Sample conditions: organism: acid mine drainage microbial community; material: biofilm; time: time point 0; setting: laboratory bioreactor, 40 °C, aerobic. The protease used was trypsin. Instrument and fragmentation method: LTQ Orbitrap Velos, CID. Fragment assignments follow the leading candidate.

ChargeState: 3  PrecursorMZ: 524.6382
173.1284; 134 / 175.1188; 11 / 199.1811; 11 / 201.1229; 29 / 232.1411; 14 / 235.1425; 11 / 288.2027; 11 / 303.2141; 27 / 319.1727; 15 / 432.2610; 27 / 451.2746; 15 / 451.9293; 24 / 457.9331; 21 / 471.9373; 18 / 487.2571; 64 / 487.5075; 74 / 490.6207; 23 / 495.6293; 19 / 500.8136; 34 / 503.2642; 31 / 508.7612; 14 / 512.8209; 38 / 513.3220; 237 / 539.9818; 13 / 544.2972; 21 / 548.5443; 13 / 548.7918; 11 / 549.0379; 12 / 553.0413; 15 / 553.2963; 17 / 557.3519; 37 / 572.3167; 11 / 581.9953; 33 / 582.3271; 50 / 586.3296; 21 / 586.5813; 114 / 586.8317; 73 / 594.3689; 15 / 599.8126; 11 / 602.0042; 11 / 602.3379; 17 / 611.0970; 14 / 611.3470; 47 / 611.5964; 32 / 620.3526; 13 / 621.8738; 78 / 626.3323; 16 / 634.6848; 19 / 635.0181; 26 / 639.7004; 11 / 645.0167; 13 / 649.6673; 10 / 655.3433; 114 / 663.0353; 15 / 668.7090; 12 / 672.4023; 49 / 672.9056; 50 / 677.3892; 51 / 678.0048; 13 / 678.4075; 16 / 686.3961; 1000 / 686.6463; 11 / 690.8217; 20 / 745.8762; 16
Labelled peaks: y(1) +R 175.1188; y(2) +K 303.2141; y(3) +E 432.2610; y(7)^2+ 451.2746; y(8)^2+ +V 500.8136; y(9)^2+ +L 557.3519; y(10)^2+ +E 621.8738; y(11)^2+ +E 686.3961; y(11)^3+ 457.9331; y(12)^3+ +I 495.6293; b(2) +SI 201.1229; y(11)-H2O^2+ 677.3892; a(2) 173.1284
Suggested sequence: SIEELVVKELEKR
Assignment confidence: 99%
Modifications: none | Calculated monoisotopic mass: 1570.8930 Da | Intensity explained: 49% | Bond coverage: 9 of 12 | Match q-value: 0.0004 | Order not shown by the fragments: V7-L10